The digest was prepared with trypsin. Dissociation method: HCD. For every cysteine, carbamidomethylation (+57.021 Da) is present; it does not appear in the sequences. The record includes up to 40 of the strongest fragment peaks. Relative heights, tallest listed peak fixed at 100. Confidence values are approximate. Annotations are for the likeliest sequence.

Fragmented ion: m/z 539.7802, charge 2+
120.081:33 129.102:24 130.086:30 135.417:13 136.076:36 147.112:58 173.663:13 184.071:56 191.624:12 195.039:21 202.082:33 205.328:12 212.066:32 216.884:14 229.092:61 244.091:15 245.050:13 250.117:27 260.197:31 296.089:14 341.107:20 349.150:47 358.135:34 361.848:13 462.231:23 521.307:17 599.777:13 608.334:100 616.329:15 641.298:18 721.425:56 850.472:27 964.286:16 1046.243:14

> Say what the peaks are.
147.112 y1 +K, 260.197 y2 +I, 521.307 y4 +NF, 608.334 y5 +S, 721.425 y6 +I, 850.472 y7 +E, 229.092 b2 +NN, 358.135 b3 +E, 129.102 y1-H2O, 130.086 y1-NH3, 212.066 b2-NH3, 341.107 b3-NH3, 184.071 int(SN-H2O), 202.082 int(SN), 244.091 int(NE), 349.150 int(SNF), 462.231 int(ISNF), 120.081 immonium F

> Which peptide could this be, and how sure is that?
  NNEISNFIK [0.99]

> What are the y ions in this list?
y1, y2, y4, y5, y6 and y7.

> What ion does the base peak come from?
Identity of m/z 608.334: y5 - the last 5 residues (SNFIK), charge 1+.